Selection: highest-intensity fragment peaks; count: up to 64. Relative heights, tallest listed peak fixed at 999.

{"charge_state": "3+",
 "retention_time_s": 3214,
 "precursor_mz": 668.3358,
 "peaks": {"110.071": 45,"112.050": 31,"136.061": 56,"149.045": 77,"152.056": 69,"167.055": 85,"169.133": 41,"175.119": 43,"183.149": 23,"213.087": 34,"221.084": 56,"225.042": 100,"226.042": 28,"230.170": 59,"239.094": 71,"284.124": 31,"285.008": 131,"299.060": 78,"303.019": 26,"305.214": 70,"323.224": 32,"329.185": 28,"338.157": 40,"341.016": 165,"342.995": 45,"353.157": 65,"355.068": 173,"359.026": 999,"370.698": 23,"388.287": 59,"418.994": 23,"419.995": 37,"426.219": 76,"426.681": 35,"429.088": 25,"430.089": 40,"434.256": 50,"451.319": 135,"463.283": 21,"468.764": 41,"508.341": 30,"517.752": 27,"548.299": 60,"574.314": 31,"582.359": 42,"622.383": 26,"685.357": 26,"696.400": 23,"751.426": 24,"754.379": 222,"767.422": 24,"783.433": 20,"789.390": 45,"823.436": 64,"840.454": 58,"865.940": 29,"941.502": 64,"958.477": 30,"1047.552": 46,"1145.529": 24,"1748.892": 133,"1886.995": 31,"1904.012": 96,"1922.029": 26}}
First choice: (tmtpro)-ENHS(ph)PLTGSNMK(tmtpro)
Match confidence: confident
Mods: a TMTpro tag on the N-terminus, phosphorylation on S4 and a TMTpro tag on K12; Molecular formula: C69[13C]14H138N19[15N]4O29PS; Theoretical neutral mass: 2001.9840 Da; Matched intensity: 23%; Cleavages seen: 10 of 11; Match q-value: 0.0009; Taxon: Mus musculus; Order not shown by the fragments: P5-L6
Ion assignments: {"451.32": "y1", "582.36": "y2", "696.40": "y3", "783.43": "y4", "840.45": "y5", "941.50": "y6", "434.26": "b1", "548.30": "b2", "685.36": "b3", "426.68": "b4^2", "823.44": "y5-17", "754.38": "b4-98", "426.22": "b5-98^2", "1145.53": "b7-18", "110.07": "imm(H)", "305.21": "cleaved tag"}

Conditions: Origin (species): Mus musculus. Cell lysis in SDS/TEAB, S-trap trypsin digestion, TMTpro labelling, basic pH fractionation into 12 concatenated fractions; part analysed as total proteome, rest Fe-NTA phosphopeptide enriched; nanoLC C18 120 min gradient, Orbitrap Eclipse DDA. Sample conditions: material: chondrocytes; extract: phosphopeptide enriched (Fe-NTA); fraction: 07. Peptides were produced with trypsin as the protease.